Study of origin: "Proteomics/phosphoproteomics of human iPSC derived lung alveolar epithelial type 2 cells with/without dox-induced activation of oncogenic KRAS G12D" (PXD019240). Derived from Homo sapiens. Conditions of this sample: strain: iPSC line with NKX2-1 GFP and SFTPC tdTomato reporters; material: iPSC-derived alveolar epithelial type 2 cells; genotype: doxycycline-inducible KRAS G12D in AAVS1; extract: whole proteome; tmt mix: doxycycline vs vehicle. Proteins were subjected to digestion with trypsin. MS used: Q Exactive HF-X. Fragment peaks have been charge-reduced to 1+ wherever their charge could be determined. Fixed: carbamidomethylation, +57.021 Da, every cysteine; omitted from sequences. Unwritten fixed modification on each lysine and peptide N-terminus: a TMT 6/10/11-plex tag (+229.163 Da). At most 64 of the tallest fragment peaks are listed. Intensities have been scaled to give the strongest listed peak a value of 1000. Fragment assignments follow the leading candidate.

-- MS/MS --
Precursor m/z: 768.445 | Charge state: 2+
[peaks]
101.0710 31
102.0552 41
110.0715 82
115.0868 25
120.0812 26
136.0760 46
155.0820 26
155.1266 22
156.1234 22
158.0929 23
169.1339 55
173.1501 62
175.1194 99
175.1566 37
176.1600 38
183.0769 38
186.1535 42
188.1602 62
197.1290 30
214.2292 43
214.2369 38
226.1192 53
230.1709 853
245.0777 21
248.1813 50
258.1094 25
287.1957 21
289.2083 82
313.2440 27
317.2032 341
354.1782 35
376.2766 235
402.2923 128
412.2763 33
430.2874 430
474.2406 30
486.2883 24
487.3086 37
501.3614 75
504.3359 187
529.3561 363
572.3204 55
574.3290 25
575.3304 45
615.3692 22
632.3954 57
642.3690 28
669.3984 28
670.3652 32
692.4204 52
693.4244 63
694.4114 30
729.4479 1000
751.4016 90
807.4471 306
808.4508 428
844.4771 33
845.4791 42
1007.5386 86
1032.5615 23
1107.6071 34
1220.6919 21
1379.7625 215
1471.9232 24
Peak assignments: y(1)+ = 376.2766, y(2)+ = 504.3359, y(3)+ = 632.3954, y(4)+ = 729.4479, y(5)+ = 844.4771, y(6)+ = 1007.5386, b(1)+ = 317.2032, b(2)+ = 430.2874, b(3)+ = 529.3561, b(4)+ = 692.4204, b(5)+ = 807.4471, b(7)+ = 1032.5615, y(2)-NH3+ = 487.3086, y(3)-NH3+ = 615.3692, b(2)-H2O+ = 412.2763, a(1)+ = 289.2083, a(2)+ = 402.2923, a(3)+ = 501.3614, internal PQ = 226.1192, internal PQQ = 354.1782, Imm-Q = 101.0710, Imm-Y = 136.0760, tag ion = 230.1709
Proposed peptide: SLVYDPQQK
Match probability: 0.99
Other possibilities: none in contention
PTMs: only the fixed ones
Matched intensity: 68%
Bond coverage: 8 of 8
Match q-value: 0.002
Taxon: Homo sapiens
Observed mass: 1534.875 Da
Specificity: one end was not made by the enzyme
Order not fixed by the main ion series: none